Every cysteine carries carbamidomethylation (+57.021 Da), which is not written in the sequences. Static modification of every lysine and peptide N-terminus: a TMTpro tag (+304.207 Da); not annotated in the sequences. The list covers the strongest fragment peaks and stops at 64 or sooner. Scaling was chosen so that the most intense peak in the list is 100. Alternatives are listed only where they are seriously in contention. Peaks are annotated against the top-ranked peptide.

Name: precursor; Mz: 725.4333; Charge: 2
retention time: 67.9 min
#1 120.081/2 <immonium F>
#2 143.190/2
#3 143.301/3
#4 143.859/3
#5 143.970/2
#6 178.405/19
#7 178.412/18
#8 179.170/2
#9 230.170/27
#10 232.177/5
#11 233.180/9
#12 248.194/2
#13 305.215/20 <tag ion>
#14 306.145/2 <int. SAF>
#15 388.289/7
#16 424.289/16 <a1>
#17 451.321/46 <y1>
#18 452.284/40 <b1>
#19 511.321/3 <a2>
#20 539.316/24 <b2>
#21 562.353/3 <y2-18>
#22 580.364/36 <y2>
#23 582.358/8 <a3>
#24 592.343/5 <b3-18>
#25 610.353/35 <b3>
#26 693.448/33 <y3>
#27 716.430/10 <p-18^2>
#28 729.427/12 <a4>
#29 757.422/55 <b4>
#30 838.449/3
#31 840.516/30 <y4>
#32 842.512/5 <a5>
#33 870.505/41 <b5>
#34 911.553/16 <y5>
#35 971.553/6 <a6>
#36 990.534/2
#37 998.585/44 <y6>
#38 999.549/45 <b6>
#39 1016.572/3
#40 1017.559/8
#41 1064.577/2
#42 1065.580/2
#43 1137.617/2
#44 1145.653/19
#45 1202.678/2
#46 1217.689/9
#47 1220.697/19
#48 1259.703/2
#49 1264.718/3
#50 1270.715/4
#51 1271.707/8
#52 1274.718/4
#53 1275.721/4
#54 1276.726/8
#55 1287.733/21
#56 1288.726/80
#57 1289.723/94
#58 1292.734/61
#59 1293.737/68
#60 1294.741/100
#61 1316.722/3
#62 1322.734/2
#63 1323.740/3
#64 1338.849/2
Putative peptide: FSAFLEK
Conf.: confident
Error: -0.3 ppm
Protein match: Glycogen phosphorylase, brain form (PYGB, P11216)
Taxon: Homo sapiens

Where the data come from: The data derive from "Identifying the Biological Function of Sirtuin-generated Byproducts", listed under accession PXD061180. The biological material was derived from Homo sapiens. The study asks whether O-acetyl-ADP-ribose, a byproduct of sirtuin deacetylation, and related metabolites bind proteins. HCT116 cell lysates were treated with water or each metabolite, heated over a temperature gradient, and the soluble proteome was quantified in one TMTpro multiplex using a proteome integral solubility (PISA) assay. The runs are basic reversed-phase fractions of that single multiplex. The protease used was trypsin. Data were collected with HCD fragmentation on Orbitrap Fusion Lumos.